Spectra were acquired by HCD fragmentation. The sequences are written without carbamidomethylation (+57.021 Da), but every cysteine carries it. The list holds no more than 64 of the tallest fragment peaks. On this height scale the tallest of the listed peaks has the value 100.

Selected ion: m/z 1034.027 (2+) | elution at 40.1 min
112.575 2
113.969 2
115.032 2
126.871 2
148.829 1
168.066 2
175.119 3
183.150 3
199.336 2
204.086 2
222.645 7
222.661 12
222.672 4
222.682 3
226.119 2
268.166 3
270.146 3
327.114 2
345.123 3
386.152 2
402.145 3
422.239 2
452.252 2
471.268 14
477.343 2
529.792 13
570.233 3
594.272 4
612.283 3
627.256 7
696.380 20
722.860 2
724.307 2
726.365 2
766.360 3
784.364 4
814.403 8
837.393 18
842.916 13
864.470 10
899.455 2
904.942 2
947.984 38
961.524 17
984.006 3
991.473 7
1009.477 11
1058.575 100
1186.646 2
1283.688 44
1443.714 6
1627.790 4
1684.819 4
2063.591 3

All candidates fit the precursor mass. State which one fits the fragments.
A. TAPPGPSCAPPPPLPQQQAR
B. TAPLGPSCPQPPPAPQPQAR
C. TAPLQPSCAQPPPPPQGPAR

(B)
Ion types: b and y; matched: 4 for A, 18 for B and 6 for C.

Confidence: firm
Assigned peaks: 175.119 y(1) | 226.119 int. PQ | 268.166 int. PLG | 270.146 b(3) | 327.114 int. PSC-H2O | 345.123 int. PSC | 386.152 int. CPQ | 402.145 int. GPSC | 422.239 b(5)-H2O | 452.252 int. PLGPS | 471.268 y(4) | 529.792 y(10)++ | 570.233 int. PSCPQ | 612.283 int. PLGPSC | 696.380 y(6) | 766.360 b(8)-H2O | 784.364 b(8) | 814.403 y(15)++ | 842.916 y(16)++ | 864.470 y(8) | 899.455 y(17)++ | 947.984 y(18)++ | 961.524 y(9) | 991.473 b(10)-H2O | 1009.477 b(10) | 1058.575 y(10) | 1283.688 y(12) | 1443.714 y(13) | 1627.790 y(15) | 1684.819 y(16)